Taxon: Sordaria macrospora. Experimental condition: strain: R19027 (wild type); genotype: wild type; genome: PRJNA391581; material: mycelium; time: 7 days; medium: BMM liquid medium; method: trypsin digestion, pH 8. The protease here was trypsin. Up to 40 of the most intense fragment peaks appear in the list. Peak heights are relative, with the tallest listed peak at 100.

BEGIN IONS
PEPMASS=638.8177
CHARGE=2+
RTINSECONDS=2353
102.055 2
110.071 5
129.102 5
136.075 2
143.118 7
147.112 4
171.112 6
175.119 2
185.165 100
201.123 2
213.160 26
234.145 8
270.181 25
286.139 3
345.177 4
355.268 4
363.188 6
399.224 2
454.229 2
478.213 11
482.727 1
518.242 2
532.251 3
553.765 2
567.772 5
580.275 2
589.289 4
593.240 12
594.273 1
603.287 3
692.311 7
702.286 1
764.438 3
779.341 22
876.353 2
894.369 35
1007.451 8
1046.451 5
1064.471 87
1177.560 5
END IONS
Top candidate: VIGLDSVDDESK
Posterior probability: 0.99
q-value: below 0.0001; Source protein: AMP deaminase (SMACR_00470, A0A8S8ZX47); Order not fixed by the main ion series: none
Labelled peaks: 147.112 (y1), 234.145 (y2), 363.188 (y3), 478.213 (y4), 593.240 (y5), 692.311 (y6), 779.341 (y7), 894.369 (y8), 1007.451 (y9), 1064.471 (y10), 1177.560 (y11), 213.160 (b2), 270.181 (b3), 129.102 (y1-H2O), 345.177 (y3-H2O), 876.353 (y8-H2O), 580.275 (y11-H2O++), 185.165 (a2), 143.118 (internal IG-CO), 171.112 (internal IG), 286.139 (internal GLD), 399.224 (internal IGLD), 102.055 (imm E)